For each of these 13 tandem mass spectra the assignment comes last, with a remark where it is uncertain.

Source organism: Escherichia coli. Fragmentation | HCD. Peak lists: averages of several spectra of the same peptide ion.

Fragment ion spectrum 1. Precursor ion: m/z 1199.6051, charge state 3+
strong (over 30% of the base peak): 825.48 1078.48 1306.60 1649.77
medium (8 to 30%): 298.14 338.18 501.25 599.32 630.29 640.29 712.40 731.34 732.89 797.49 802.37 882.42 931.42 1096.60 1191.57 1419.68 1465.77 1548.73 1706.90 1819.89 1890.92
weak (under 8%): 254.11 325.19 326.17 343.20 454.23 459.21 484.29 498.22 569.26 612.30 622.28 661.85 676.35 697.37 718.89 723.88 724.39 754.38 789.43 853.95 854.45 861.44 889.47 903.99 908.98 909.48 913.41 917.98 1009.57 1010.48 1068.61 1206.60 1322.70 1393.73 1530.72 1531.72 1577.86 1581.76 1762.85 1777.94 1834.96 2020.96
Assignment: LRVDDLLPSSPEAALEAGLTEIDLFEATEYYR
Estimated probability: 0.99
Modified residues: none | Stretches of unproven order: L1-D4, P8-S9, P11-E12, Y31-R32
Interpreted peaks:
mz,ion
338.18,y2
501.25,y3
630.29,y4
731.34,y5
802.37,y6
931.42,y7
1078.48,y8
1191.57,y9
1306.60,y10
1419.68,y11
1548.73,y12
1649.77,y13
1762.85,y14
1819.89,y15
1890.92,y16
1010.48,y17^2+
484.29,b4
599.32,b5
712.40,b6
825.48,b7
1009.57,b9
1096.60,b10
1322.70,b12
661.85,b12^2+
1393.73,b13
697.37,b13^2+
732.89,b14^2+
1577.86,b15
789.43,b15^2+
1706.90,b16
853.95,b16^2+
1777.94,b17
889.47,b17^2+
1834.96,b18
917.98,b18^2+
913.41,y7-H2O
1530.72,y12-H2O
723.88,b14-H2O^2+
908.98,b18-H2O^2+
797.49,a7
1068.61,a10
298.14,internal PEA
343.20,internal AGLT
459.21,internal TEID
498.22,internal PSSPE
569.26,internal PSSPEA
724.39,b14-H2O^2+ 13C
854.45,b16^2+ 13C
909.48,b18-H2O^2+ 13C
1531.72,y12-H2O 13C

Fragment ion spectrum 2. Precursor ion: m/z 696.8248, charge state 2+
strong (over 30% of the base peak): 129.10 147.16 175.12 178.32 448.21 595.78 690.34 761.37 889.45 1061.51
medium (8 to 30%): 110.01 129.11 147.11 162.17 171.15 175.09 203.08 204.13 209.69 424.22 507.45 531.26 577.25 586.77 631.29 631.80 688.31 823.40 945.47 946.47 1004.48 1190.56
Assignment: MAEGDKAIEGTDR
Estimated probability: 0.99
Modified residues: none | Organism: Escherichia coli | Stretches of unproven order: G10-D12
Interpreted peaks:
mz,ion
175.12,y1
448.21,y4
577.25,y5
690.34,y6
761.37,y7
889.45,y8
1004.48,y9
1061.51,y10
531.26,y10^2+
1190.56,y11
595.78,y11^2+
631.29,y12^2+
203.08,b2
586.77,y11-H2O^2+
175.09,a2
688.31,prec-NH3^2+
631.80,y12^2+ 13C

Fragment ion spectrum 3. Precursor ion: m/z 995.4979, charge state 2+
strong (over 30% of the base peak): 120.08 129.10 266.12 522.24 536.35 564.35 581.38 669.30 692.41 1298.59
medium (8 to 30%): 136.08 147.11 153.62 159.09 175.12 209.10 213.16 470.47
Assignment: LLSLHQPSSC[Carbamidomethyl]VVFC[Carbamidomethyl]NTK
Estimated probability: 0.90
Modified residues: carbamidomethylation on C10 and carbamidomethylation on C14 | Organism: Escherichia coli | Stretches of unproven order: L1-H5, P7-V12, C14-T16
Interpreted peaks:
mz,ion
147.11,y1
522.24,y4
669.30,y5
1298.59,y11
564.35,b5
692.41,b6
129.10,y1-H2O
536.35,a5
266.12,internal HQ
120.08,imm. F

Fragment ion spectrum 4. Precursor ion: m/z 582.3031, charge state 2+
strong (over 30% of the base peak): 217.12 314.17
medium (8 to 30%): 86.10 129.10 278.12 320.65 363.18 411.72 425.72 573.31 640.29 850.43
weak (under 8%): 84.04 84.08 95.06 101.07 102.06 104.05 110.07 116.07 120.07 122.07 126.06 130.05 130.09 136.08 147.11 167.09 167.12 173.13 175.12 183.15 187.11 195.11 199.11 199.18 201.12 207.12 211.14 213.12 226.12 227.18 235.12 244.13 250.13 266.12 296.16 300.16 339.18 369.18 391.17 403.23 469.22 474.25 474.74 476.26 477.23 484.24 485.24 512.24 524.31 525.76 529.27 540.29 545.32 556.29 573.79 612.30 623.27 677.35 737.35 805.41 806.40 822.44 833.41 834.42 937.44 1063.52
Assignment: LLMEHHLDR
Estimated probability: 0.90
Modified residues: none | Stretches of unproven order: L7-D8
Interpreted peaks:
mz,ion
175.12,y1
403.23,y3
540.29,y4
677.35,y5
339.18,y5^2+
806.40,y6
937.44,y7
469.22,y7^2+
525.76,y8^2+
227.18,b2
199.18,a2
573.79,prec-NH3^2+
84.04,imm. E-H2O
86.10,imm. L/I
102.06,imm. E
104.05,imm. M
110.07,imm. H

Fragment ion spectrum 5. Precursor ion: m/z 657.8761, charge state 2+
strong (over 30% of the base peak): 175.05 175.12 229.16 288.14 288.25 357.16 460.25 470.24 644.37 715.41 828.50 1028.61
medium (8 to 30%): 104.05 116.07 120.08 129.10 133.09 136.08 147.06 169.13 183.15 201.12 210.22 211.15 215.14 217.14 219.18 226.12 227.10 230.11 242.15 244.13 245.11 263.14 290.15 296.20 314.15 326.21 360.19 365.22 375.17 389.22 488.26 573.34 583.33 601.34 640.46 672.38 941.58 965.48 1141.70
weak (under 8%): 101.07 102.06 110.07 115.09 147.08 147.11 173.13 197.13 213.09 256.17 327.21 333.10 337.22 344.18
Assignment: [Acetyl]-MISLIAALAVDR
Estimated probability: 0.99
Modified residues: acetylation on the N-terminus | Organism: Escherichia coli | Stretches of unproven order: none
Interpreted peaks:
mz,ion
175.12,y1
290.15,y2
389.22,y3
460.25,y4
573.34,y5
644.37,y6
715.41,y7
828.50,y8
941.58,y9
1028.61,y10
1141.70,y11
256.17,internal IAA
327.21,internal AALA
104.05,imm. M

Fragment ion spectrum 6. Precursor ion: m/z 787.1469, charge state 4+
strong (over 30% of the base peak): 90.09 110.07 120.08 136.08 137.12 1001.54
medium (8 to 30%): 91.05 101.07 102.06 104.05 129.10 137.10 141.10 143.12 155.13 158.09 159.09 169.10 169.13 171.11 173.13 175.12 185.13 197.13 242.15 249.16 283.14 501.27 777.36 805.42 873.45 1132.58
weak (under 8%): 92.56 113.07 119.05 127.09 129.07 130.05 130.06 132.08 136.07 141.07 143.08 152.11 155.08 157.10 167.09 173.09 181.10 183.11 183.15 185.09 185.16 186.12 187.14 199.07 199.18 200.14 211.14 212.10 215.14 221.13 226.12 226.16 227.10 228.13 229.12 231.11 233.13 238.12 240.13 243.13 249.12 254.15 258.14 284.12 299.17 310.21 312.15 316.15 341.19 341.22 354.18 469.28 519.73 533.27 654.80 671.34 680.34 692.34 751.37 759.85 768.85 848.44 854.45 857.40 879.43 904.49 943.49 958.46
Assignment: LYPANATTNSSHGVTSIDAIMPVLERMEK
Estimated probability: 0.60
Interpreted peaks:
mz,ion
692.34,y5
805.42,y6
904.49,y7
1001.54,y8
501.27,y8^2+
1132.58,y9
129.10,y1-H2O
258.14,y2-H2O
249.16,a2
283.14,internal PAN
310.21,internal PVL
316.15,internal SID
354.18,internal PANA
102.06,imm. E
104.05,imm. M
110.07,imm. H
136.08,imm. Y

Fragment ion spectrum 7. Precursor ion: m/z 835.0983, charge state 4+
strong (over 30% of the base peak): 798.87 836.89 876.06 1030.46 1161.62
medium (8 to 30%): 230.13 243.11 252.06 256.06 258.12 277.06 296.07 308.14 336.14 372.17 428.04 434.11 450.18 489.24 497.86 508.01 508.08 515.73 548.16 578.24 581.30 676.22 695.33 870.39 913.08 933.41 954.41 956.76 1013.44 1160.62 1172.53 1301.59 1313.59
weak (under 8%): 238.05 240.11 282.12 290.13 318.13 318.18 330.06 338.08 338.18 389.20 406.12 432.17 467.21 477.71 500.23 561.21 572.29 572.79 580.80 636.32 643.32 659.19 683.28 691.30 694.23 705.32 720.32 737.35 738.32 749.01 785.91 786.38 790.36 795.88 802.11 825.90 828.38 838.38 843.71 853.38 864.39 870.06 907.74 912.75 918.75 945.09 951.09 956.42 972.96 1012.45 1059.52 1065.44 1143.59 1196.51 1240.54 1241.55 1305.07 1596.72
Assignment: MAWNQPGNN[Deamidated]GQDRDPWGS[Phospho]SKPGGNSEGNGNK
Estimated probability: 0.30
Alternative assignments: MAWNQPGNN[Deamidated]GQDRDPWGSS[Phospho]KPGGNSEGNGNK (confidence 0.15); MAWN[Deamidated]QPGNNGQDRDPWGS[Phospho]SKPGGNSEGNGNK (confidence 0.05); MAWNQPGN[Deamidated]NGQDRDPWGS[Phospho]SKPGGNSEGNGNK (confidence 0.05)
The doubt is over which residue is modified.
Interpreted peaks under the best match:
mz,ion
318.18,y3
489.24,y5
705.32,y7
933.41,y10
467.21,y10^2+
1030.46,y11
515.73,y11^2+
1012.45,y19^2+
1013.44,y11-NH3
1305.07,y26-H3PO4^2+
954.41,b17-H2O^2+

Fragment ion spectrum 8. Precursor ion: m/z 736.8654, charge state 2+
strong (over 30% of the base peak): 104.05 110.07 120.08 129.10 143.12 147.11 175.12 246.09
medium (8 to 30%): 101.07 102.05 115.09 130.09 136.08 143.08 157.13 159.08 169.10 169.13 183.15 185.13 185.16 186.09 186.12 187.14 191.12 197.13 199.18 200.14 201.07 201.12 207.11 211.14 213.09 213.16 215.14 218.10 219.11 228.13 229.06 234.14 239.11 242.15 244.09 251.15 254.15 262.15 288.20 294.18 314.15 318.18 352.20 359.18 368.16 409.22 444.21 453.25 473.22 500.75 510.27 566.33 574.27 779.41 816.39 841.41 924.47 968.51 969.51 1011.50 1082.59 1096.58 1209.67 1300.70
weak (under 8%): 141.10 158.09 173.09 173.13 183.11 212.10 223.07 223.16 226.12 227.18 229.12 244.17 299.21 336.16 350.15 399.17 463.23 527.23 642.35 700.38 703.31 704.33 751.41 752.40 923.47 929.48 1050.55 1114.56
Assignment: MNIGQILETHLGM[Oxidation]
Estimated probability: 0.99
Modified residues: oxidation on M13 | Organism: Escherichia coli | Stretches of unproven order: M1-N2, G4-Q5, G12-M13
Interpreted peaks:
mz,ion
223.07,y2
336.16,y3
473.22,y4
574.27,y5
703.31,y6
816.39,y7
929.48,y8
1114.56,y10
246.09,b2
359.18,b3
159.08,y2-CH4SO
409.22,y4-CH4SO
510.27,y5-CH4SO
752.40,y7-CH4SO
1050.55,y10-CH4SO
229.06,b2-NH3
399.17,b4-NH3
527.23,b5-NH3
218.10,a2
350.15,internal ETH-H2O
352.20,internal THL
368.16,internal ETH
101.07,imm. Q
102.05,imm. E
104.05,imm. M
110.07,imm. H

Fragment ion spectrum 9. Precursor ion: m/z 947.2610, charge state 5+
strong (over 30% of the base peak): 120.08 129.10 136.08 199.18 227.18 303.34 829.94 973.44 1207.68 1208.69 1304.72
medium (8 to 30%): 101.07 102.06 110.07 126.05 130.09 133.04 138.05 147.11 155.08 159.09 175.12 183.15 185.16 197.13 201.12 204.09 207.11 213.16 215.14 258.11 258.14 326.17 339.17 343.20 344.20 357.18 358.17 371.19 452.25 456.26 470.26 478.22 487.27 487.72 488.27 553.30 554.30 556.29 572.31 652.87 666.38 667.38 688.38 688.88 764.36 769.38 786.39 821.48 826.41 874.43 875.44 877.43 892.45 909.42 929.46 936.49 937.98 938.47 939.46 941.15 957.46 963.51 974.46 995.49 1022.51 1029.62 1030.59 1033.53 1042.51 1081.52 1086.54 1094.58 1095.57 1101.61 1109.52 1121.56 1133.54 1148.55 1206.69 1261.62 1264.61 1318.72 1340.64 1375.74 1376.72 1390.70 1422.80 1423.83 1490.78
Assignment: LRGEPSEGM[Oxidation]LC[Carbamidomethyl]SFSELGISDDHN[Deamidated]GIIELPADAPIGTDIREYLK
Estimated probability: 0.90
Modified residues: oxidation on M9, carbamidomethylation on C11 and deamidation on N23 | Stretches of unproven order: L1-E4, S6-E7, C11-L28, P29-A30, G35-T36, I38-L42
Interpreted peaks:
mz,ion
147.11,y1
821.48,y6
936.49,y7
1094.58,y9
1207.68,y10
1304.72,y11
652.87,y11^2+
1375.74,y12
688.38,y12^2+
1490.78,y13
829.94,y15^2+
456.26,b4
553.30,b5
769.38,b7
826.41,b8
973.44,b9
1086.54,b10
1081.52,b30^3+
129.10,y1-H2O
130.09,y1-NH3
478.22,b9-H2O^2+
258.11,internal ADA
258.14,internal GIS
102.06,imm. E
110.07,imm. H
120.08,imm. F
133.04,imm. C(cam)
136.08,imm. Y
688.88,y12^2+ 13C
974.46,b9 13C
1095.57,y9 13C
1208.69,y10 13C

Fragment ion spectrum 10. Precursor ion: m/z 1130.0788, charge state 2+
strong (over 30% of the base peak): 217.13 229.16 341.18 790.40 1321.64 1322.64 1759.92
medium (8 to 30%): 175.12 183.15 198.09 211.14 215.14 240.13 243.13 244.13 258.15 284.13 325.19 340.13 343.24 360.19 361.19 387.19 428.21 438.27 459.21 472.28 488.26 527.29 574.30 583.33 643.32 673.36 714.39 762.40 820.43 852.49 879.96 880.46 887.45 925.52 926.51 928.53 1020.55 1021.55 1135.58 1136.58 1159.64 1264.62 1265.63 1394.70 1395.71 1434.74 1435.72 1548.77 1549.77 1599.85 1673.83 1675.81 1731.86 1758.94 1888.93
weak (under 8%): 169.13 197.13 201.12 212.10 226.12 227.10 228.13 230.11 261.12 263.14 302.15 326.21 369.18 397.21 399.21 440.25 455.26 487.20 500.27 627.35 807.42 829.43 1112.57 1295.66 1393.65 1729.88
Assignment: LSGLEPLN[Deamidated]IGEDSLFVNVGER
Estimated probability: 0.99
Modified residues: deamidation on N8 | Organism: Escherichia coli | Stretches of unproven order: L1-S2, P6-L7, S13-L14, N17-V18, G19-E20
Interpreted peaks:
mz,ion
175.12,y1
361.19,y3
574.30,y5
673.36,y6
820.43,y7
1020.55,y9
1135.58,y10
1264.62,y11
1321.64,y12
1434.74,y13
1549.77,y14
1759.92,y16
880.46,y16^2+
1888.93,y17
201.12,b2
258.15,b3
500.27,b5
240.13,b3-H2O
807.42,b8-H2O
472.28,a5
387.19,internal SGLE
397.21,internal GLEP
1021.55,y9 13C
1136.58,y10 13C
1265.63,y11 13C

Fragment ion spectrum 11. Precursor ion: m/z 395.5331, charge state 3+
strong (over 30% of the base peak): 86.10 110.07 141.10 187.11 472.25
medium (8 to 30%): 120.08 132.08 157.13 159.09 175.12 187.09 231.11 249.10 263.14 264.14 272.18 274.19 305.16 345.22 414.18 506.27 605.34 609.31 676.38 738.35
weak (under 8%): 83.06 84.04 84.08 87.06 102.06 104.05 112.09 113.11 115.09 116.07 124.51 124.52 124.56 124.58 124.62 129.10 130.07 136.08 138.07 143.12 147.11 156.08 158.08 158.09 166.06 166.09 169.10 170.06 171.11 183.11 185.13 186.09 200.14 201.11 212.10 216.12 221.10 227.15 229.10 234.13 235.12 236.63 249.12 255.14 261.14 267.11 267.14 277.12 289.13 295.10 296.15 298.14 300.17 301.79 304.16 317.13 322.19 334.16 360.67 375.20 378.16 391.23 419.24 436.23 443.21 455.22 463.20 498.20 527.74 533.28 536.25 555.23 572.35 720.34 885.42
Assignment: LWFEHPAER
Estimated probability: 0.99
Modified residues: none | Organism: Escherichia coli | Stretches of unproven order: none
Interpreted peaks:
mz,ion
175.12,y1
304.16,y2
375.20,y3
472.25,y4
236.63,y4^2+
609.31,y5
305.16,y5^2+
738.35,y6
885.42,y7
443.21,y7^2+
536.25,y8^2+
300.17,b2
158.09,y1-NH3
455.22,y4-NH3
296.15,y5-H2O^2+
720.34,y6-H2O
360.67,y6-H2O^2+
527.74,y8-NH3^2+
272.18,a2
419.24,a3
141.10,internal PA-CO
169.10,internal PA
235.12,internal HP
249.10,internal EH-H2O
249.12,internal FE-CO
267.11,internal EH
277.12,internal FE
298.14,internal PAE
334.16,internal WF
414.18,internal FEH
463.20,internal WFE
84.04,imm. E-H2O
86.10,imm. L/I
102.06,imm. E
110.07,imm. H
112.09,imm. R-NH3
120.08,imm. F
159.09,imm. W

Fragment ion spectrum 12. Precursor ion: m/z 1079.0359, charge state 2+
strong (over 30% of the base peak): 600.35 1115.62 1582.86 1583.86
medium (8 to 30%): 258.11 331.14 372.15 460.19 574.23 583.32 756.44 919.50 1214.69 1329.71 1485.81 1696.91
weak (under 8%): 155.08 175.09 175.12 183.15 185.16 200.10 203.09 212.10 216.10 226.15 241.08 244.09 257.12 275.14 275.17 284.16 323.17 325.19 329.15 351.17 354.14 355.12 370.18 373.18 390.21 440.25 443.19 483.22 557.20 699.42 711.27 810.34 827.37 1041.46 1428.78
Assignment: MAQEN[Deamidated]PGVDVPVYGVPINTR
Estimated probability: 0.99
Modified residues: deamidation on N5 | Organism: Escherichia coli | Stretches of unproven order: M1-A2, P11-V12, P16-I17, N18-T19
Interpreted peaks:
mz,ion
175.12,y1
390.21,y3
600.35,y5
699.42,y6
756.44,y7
919.50,y8
1115.62,y10
1214.69,y11
1329.71,y12
1428.78,y13
1485.81,y14
1582.86,y15
203.09,b2
331.14,b3
460.19,b4
373.18,y3-NH3
583.32,y5-NH3
557.20,b5-H2O
711.27,b7-H2O
810.34,b8-H2O
175.09,a2
155.08,internal PG
200.10,internal AQ
216.10,internal NT
258.11,internal QE
325.19,internal PIN
329.15,internal AQE
1583.86,y15 13C

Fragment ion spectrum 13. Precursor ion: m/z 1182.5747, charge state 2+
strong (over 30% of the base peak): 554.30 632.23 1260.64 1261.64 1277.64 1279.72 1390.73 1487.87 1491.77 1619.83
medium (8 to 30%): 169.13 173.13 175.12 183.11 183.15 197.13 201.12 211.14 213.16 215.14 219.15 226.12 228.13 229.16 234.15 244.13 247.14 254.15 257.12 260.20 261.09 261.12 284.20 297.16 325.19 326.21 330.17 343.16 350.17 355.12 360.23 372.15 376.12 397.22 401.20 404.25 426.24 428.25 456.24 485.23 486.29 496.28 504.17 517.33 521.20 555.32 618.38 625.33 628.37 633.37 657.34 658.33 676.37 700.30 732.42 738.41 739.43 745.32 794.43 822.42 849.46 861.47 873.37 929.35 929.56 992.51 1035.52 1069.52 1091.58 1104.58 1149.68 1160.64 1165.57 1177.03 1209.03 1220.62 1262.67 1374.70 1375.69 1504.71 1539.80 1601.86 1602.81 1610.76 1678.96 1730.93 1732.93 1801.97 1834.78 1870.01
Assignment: MEDQQLQTLGEVMENTLGISK
Estimated probability: 0.99
Modified residues: none | Organism: Escherichia coli | Stretches of unproven order: M1-E2, G18-I19, S20-K21
Interpreted peaks:
mz,ion
234.15,y2
404.25,y4
517.33,y5
618.38,y6
732.42,y7
861.47,y8
992.51,y9
1091.58,y10
1220.62,y11
1277.64,y12
1390.73,y13
1491.77,y14
1619.83,y15
1732.93,y16
261.09,b2
376.12,b3
504.17,b4
632.23,b5
745.32,b6
873.37,b7
1602.81,y15-NH3
284.20,internal LGI
372.15,internal DQQ
401.20,internal TLGE
485.23,internal DQQL